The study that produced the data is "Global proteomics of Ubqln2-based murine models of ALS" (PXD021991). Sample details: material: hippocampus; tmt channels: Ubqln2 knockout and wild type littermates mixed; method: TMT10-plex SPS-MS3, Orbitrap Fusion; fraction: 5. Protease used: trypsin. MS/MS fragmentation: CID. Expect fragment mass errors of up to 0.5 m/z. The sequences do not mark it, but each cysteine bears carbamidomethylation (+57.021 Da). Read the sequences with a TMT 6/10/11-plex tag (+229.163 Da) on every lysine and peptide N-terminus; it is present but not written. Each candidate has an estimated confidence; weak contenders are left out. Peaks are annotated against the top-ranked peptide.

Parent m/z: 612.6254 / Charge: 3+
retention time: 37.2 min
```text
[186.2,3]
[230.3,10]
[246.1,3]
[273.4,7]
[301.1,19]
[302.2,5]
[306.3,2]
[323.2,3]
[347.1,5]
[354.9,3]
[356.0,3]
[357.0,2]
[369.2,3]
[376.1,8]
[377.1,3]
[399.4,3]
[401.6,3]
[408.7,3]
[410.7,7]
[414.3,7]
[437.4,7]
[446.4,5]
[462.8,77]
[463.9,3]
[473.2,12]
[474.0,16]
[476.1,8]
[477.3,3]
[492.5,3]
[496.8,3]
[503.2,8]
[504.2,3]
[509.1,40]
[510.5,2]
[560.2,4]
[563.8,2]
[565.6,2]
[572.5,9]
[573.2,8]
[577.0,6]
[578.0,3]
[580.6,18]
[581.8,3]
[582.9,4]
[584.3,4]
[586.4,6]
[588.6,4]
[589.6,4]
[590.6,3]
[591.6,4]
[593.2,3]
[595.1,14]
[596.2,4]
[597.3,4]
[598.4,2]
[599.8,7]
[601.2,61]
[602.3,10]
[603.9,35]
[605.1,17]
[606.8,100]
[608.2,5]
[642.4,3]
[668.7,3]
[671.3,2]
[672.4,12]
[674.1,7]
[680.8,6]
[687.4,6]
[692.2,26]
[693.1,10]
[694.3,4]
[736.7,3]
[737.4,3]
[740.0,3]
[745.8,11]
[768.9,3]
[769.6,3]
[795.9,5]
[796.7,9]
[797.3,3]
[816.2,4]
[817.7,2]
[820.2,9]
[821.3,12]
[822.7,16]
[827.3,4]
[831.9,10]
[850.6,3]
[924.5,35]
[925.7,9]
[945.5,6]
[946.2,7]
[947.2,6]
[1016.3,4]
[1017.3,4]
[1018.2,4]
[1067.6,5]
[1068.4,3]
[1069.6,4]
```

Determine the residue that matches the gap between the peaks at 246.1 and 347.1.
Gap of 101.0 observed, consistent with residue mass 101.0 for threonine (T).

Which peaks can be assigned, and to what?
{"y2": 246.1, "y3": 347.1, "b6++": 473.2, "y4": 476.1, "y4 M+1": 477.3, "b2": 503.2, "b2 M+1": 504.2, "b7++": 509.1, "b8++": 572.5, "precursor-H2O+++": 606.8, "b4": 687.4, "y6": 692.2, "y6 M+1": 693.1, "b11++": 745.8, "b5": 816.2, "y7": 820.2, "b6": 945.5, "b7": 1016.3}

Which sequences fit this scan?
* CLPSEEAQSEETAR - 99%